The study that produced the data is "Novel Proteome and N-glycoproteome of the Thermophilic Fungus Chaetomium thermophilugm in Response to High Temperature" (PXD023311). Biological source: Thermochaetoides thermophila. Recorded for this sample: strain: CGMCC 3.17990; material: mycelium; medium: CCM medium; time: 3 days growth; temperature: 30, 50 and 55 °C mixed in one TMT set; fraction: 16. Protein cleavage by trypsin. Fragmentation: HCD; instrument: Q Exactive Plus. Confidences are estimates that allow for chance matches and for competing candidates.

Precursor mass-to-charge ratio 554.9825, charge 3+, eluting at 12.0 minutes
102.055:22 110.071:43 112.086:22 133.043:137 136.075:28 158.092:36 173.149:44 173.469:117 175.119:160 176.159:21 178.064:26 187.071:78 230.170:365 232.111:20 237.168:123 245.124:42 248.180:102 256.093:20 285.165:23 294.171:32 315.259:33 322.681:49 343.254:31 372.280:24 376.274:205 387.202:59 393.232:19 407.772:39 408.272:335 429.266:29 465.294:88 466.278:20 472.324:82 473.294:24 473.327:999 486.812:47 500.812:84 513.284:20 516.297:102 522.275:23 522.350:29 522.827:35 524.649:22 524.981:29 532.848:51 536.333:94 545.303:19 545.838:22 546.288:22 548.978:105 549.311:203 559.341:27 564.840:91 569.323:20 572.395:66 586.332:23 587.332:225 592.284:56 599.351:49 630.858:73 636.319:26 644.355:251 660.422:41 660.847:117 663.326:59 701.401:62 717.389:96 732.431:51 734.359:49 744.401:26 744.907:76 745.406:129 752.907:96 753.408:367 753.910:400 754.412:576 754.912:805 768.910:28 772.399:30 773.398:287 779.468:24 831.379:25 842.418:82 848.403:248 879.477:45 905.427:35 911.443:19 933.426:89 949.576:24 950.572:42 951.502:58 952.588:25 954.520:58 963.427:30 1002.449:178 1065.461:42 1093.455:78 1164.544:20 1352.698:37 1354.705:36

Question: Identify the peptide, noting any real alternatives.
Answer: (tmt)-IK(tmt)DNAAGC(cam)ISR, probability 0.99

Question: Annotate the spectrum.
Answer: 175.119 y1, 592.284 y5, 663.326 y6, 734.359 y7, 848.403 y8, 963.427 y9, 660.847 y10²⁺, 343.254 b1, 408.272 b3²⁺, 465.294 b4²⁺, 500.812 b5²⁺, 536.333 b6²⁺, 564.840 b7²⁺, 701.401 b9²⁺, 744.907 b10²⁺, 158.092 y1-NH3, 245.124 y2-NH3, 831.379 y8-NH3, 315.259 a1, 548.978 precursor-H2O³⁺, 549.311 precursor-NH3³⁺, 587.332 int. K(tmt)DN, 112.086 imm. R-NH3, 133.043 imm. C(cam), 230.170 intact tag, 745.406 b10²⁺ iso1

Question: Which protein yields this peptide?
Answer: Importin beta-4 subunit-like protein (CTHT_0064500, G0SEP6, Chaetomium thermophilum), residues 981 to 991.

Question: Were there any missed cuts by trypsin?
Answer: 1, located after K2.

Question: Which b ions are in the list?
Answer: b1, b3, b4, b5, b6, b7, b9 and b10.